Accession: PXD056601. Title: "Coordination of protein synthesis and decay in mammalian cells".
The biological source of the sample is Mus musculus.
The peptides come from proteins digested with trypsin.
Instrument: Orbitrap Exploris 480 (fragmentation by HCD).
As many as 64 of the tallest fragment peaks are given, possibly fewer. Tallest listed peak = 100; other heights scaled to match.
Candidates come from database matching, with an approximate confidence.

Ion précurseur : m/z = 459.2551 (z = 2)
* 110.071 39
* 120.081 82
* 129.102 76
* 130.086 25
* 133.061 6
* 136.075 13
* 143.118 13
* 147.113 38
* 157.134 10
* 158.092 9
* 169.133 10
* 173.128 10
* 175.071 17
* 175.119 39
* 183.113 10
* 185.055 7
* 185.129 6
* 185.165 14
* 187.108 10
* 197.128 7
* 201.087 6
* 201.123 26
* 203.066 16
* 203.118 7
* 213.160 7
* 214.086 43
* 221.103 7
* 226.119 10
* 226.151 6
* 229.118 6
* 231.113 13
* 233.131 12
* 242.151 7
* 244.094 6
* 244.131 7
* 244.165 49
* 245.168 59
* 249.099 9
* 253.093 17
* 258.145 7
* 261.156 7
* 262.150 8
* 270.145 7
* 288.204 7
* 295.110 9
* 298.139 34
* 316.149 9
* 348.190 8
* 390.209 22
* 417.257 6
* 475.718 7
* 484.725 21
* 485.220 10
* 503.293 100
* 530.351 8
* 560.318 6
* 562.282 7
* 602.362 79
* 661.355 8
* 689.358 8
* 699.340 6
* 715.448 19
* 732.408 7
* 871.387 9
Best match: DSLVLQSR
Reliability: confident
Error: -2.3 ppm | Cleavages seen: 6 of 7 | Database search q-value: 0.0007 | From protein: Probable cytosolic iron-sulfur protein assembly protein CIAO1 (Ciao1, Q99KN2) | Order taken from the database: D1-S2
Peak assignments:
503.29 y4
602.36 y5
175.12 y1
298.14 b3-H2O
390.21 y3
715.45 y6
175.07 a2
203.07 b2
158.09 y1-NH3
316.15 b3
262.15 y2
185.06 b2-H2O